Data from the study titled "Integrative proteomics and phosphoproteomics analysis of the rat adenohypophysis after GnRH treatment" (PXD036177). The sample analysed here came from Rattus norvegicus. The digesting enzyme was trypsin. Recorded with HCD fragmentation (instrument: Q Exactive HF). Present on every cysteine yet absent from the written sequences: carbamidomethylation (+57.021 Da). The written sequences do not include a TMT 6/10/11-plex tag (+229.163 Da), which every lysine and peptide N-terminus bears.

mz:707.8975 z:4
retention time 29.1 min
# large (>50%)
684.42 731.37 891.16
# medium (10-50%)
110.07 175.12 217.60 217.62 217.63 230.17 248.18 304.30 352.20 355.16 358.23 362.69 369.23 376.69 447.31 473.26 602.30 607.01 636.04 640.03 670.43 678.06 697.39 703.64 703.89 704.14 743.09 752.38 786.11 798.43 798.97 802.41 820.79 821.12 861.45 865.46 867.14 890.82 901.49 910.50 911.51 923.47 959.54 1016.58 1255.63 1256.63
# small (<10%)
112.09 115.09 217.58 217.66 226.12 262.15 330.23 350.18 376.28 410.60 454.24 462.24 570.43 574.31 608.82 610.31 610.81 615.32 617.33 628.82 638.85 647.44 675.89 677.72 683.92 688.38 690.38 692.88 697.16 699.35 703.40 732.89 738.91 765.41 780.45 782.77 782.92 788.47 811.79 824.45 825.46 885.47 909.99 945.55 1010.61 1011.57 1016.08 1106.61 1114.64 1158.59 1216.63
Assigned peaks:
112.09 → imm(R-NH3)
175.12 → y1
230.17 → cleaved tag
330.23 → a1
352.20 → y3-NH3
358.23 → b1
369.23 → y3
462.24 → y8 2+
473.26 → b2
574.31 → a3
602.30 → b3
607.01 → y14 3+
608.82 → y11-NH3 2+
617.33 → y11 2+
636.04 → b13 3+
640.03 → y15 3+
677.72 → y16 3+
678.06 → y16 3+ M+1
684.42 → b8 2+
699.35 → b4
703.40 → parent-H2O 4+
703.64 → parent-NH3 4+
703.89 → parent-NH3 4+ M+1
731.37 → y13 2+
743.09 → y18 3+
782.77 → b17 3+
786.11 → y19 3+
798.43 → b5
820.79 → b18 3+
824.45 → y20 3+
885.47 → b20 3+
901.49 → y14-NH3 2+
909.99 → y14 2+
911.51 → b6
923.47 → y8
959.54 → y15 2+
1016.08 → y16 2+
1016.58 → y16 2+ M+1
1216.63 → y11-NH3
What it could be:
1. QDEPVIVKPMPGRPNTQNPPR: 0.99
Modified residues: only the fixed ones
Molecular formula: C118[13C]8H208N34[15N]2O35S
Precursor error: +2.7 ppm
Intensity explained: 51%
Bonds covered: 13 of 20
Source protein: MIA SH3 domain ER export factor 3 (Mia3, A0ABK0LMS4)
Position in protein: 1703-1723
Species: Rattus norvegicus
Residues the ladder does not order: P9-M10, P11-R13, P14-Q17